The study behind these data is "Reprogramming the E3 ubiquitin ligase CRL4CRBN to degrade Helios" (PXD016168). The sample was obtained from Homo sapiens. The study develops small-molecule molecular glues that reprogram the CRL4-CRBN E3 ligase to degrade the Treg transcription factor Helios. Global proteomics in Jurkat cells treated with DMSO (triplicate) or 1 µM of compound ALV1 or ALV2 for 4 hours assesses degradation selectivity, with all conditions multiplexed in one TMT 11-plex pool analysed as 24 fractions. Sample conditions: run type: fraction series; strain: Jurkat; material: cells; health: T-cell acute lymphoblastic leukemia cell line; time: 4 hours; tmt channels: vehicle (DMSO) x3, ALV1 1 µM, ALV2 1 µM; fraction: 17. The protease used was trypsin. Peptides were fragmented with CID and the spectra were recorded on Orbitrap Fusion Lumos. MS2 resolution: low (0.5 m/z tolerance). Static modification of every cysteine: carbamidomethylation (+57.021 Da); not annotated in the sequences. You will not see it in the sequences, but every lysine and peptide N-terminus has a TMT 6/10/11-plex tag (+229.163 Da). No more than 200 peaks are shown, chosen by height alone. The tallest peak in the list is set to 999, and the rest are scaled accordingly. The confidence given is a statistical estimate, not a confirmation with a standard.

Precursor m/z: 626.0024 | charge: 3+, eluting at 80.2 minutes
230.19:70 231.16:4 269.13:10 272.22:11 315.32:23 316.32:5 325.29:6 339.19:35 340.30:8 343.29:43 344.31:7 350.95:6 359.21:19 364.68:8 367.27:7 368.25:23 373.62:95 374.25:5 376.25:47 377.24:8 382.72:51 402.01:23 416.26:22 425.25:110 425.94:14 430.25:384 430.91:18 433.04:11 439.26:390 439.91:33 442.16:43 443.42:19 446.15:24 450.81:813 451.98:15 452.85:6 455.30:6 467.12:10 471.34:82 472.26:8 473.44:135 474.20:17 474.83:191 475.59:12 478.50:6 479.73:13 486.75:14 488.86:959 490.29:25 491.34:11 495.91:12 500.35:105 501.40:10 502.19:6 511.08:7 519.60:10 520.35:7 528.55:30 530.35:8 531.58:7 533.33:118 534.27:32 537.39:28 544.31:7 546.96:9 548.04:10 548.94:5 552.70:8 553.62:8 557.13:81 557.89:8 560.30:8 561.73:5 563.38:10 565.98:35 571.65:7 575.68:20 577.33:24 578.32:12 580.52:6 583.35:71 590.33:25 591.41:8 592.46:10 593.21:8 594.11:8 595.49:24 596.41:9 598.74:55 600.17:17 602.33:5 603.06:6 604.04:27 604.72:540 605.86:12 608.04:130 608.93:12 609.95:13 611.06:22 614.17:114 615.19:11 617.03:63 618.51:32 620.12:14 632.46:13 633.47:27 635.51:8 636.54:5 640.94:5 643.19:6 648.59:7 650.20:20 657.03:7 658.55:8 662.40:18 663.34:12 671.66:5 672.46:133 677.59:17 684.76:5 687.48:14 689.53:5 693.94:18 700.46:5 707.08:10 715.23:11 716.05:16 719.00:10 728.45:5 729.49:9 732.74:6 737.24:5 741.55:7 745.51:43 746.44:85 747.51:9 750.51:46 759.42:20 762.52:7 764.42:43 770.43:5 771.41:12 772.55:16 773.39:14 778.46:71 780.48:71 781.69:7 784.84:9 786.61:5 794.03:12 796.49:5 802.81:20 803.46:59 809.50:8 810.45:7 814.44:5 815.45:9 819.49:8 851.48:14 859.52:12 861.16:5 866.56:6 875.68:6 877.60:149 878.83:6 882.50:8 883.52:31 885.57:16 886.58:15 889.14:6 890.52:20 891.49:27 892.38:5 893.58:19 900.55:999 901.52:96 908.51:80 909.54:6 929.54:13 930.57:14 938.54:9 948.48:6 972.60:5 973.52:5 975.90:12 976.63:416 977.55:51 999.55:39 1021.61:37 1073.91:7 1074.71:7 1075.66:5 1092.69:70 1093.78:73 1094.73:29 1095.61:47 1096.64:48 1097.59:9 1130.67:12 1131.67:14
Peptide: HYFSIVPGNVSSSPR - 0.99
Modified residues: only the fixed ones
Theoretical neutral mass: 1874.9842 Da
Precursor error: +0.6 ppm
Cleavages seen: 6 of 14
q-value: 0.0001
From protein: Integrator complex subunit 7 (INTS7, Q9NVH2)
Species: Homo sapiens
Precursor neutral mass: 1874.985 Da
Residues the ladder does not order: H1-S4, N9-V10, S11-R15
Fragment assignments:
- y5+, 533.33
- y7++, 373.62
- y8+, 803.46
- y9+, 900.55
- y9++, 450.81
- y10+, 999.55
- y10++, 500.35
- b4+, 764.42
- b4++, 382.72
- b5+, 877.60
- b5++, 439.26
- b6+, 976.63
- b6++, 488.86
- b7++, 537.39
- b8++, 565.98
- b10++, 672.46
- y9-NH3+, 883.52
- y11-NH3+, 1095.61
- b9-H2O++, 614.17
- y11++ or b8-H2O++, 557.13
- y7+ or b4-H2O+, 746.44
- y5+ M+1, 534.27
- y9+ M+1, 901.52
- b6+ M+1, 977.55